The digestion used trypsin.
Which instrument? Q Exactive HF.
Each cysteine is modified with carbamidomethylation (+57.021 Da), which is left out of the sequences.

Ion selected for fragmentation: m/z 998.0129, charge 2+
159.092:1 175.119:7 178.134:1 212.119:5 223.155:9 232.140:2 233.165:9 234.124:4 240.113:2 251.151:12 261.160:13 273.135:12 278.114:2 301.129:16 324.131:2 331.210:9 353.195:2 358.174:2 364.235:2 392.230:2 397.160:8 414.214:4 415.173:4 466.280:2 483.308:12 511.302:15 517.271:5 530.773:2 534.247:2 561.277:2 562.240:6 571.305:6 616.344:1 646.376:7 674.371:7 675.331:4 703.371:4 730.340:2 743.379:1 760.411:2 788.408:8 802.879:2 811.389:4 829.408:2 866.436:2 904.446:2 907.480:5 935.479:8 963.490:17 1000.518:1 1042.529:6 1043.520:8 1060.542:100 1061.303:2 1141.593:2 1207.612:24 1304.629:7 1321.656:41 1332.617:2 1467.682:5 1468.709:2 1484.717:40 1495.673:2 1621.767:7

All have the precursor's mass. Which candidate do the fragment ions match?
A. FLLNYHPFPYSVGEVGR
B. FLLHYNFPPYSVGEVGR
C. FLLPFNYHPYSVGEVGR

The peptide is FLLHYNFPPYSVGEVGR (B).

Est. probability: 0.99
Annotated peaks: [(175.119, "y1"), (232.140, "y2"), (331.210, "y3"), (517.271, "y5"), (616.344, "y6"), (703.371, "y7"), (866.436, "y8"), (963.490, "y9"), (1060.542, "y10"), (530.773, "y10^2+"), (1207.612, "y11"), (1321.656, "y12"), (1484.717, "y13"), (1621.767, "y14"), (811.389, "y14^2+"), (261.160, "b2"), (511.302, "b4"), (674.371, "b5"), (788.408, "b6"), (935.479, "b7"), (1042.529, "y10-H2O"), (1043.520, "y10-NH3"), (1304.629, "y12-NH3"), (1467.682, "y13-NH3"), (802.879, "y14-NH3^2+"), (233.165, "a2"), (483.308, "a4"), (760.411, "a6"), (907.480, "a7"), (223.155, "internal-LH-CO"), (251.151, "internal-LH"), (273.135, "internal-HY-CO"), (278.114, "internal-YN"), (301.129, "internal-HY"), (358.174, "internal-PPY"), (364.235, "internal-LLH"), (414.214, "internal-LHY"), (415.173, "internal-HYN"), (562.240, "internal-HYNF")]